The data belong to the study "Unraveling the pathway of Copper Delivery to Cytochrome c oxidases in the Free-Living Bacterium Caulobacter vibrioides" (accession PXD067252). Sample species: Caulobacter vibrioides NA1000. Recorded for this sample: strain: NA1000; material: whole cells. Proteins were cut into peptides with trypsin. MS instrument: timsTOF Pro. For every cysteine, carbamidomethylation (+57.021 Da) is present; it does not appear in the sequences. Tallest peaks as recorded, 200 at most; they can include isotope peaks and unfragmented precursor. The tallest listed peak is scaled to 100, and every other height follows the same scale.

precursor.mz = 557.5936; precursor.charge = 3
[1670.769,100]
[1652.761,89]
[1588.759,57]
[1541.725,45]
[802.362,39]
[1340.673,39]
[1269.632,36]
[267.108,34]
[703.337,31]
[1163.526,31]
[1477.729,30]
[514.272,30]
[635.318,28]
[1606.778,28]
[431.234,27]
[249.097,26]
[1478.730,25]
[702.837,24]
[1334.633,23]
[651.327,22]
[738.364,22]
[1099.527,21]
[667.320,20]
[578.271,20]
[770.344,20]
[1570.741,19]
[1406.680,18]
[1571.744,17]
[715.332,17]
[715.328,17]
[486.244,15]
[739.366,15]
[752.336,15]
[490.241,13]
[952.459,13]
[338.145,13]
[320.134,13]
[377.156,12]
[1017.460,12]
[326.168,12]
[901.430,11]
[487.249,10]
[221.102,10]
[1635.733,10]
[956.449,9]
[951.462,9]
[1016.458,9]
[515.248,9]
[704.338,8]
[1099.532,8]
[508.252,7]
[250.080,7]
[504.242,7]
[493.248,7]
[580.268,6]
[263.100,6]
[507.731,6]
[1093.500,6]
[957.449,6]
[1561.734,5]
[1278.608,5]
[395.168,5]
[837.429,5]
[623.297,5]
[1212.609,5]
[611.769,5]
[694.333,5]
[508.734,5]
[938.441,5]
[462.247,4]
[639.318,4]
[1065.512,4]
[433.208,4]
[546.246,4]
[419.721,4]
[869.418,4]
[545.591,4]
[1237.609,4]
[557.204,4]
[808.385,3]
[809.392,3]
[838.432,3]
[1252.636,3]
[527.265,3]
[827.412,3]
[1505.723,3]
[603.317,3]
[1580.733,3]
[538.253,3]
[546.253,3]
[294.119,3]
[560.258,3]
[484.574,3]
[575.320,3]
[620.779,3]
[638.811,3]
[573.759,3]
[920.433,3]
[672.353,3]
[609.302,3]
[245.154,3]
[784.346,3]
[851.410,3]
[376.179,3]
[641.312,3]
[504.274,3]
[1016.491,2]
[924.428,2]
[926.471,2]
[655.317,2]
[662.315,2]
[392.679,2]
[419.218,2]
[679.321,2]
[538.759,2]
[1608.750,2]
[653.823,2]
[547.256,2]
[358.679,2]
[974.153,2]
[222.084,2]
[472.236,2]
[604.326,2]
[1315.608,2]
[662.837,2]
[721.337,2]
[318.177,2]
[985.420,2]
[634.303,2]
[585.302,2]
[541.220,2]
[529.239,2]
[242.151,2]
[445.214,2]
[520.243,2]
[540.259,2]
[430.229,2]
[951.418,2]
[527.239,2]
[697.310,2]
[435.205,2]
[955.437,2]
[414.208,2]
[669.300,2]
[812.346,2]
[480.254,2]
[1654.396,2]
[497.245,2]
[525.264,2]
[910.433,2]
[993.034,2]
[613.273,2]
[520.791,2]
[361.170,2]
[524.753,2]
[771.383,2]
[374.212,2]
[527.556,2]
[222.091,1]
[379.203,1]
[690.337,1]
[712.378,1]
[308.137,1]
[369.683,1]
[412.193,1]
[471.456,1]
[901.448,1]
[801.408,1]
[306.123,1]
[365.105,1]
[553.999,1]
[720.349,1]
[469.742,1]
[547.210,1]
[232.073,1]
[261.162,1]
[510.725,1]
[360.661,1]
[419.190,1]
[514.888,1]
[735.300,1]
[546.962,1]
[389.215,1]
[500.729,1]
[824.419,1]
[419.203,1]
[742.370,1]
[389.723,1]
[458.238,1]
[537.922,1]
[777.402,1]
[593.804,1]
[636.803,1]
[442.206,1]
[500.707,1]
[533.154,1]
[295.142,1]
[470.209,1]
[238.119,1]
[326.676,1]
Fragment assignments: 242.15 (int(AGL)), 249.10 (b2-H2O), 267.11 (b2), 320.13 (b3-H2O), 338.15 (b3), 374.21 (y3), 377.16 (b4-H2O), 392.68 (y7-H2O²⁺), 395.17 (b4), 414.21 (y4-NH3), 431.23 (y4), 433.21 (int(GLFD)), 435.21 (b8²⁺), 445.21 (y12³⁺), 480.25 (a5), 490.24 (b5-H2O), 508.25 (b5), 514.27 (y5-CH4SO), 538.25 (b10-H2O²⁺), 538.76 (b10-H2O²⁺ isotope), 573.76 (y10-NH3²⁺), 578.27 (y5), 611.77 (b11-H2O²⁺), 620.78 (b11²⁺), 635.32 (y12-CH4SO²⁺), 638.81 (y11²⁺), 639.32 (y11²⁺ isotope), 651.33 (y6-CH4SO), 655.32 (b6), 667.32 (y12²⁺), 694.33 (y13-NH3²⁺), 702.84 (y13²⁺), 703.34 (y13²⁺ isotope), 715.33 (y6), 738.36 (y7-CH4SO), 739.37 (y7-CH4SO isotope), 752.34 (b7-H2O), 770.34 (b7), 784.35 (y7-H2O), 802.36 (y7), 837.43 (y8-CH4SO), 838.43 (y8-CH4SO isotope), 851.41 (b8-H2O), 869.42 (b8), 901.43 (y8), 938.44 (b9-H2O), 952.46 (y9-CH4SO), 956.45 (b9), 957.45 (b9 isotope), 1016.46 (y9), 1065.51 (a10), 1093.50 (b10), 1099.53 (y10-CH4SO), 1163.53 (y10), 1212.61 (y11-CH4SO), 1269.63 (y12-CH4SO), 1315.61 (y12-H2O), 1340.67 (y13-CH4SO), 1477.73 (y14-CH4SO), 1478.73 (y14-CH4SO isotope), 1541.73 (y14), 1670.77 (prec)
Likeliest peptide: EHAGLFDVSHM[Oxidation]GQAR [near certain, 99%]
Modified residues: oxidation on M11
Mass error: -2.5 ppm
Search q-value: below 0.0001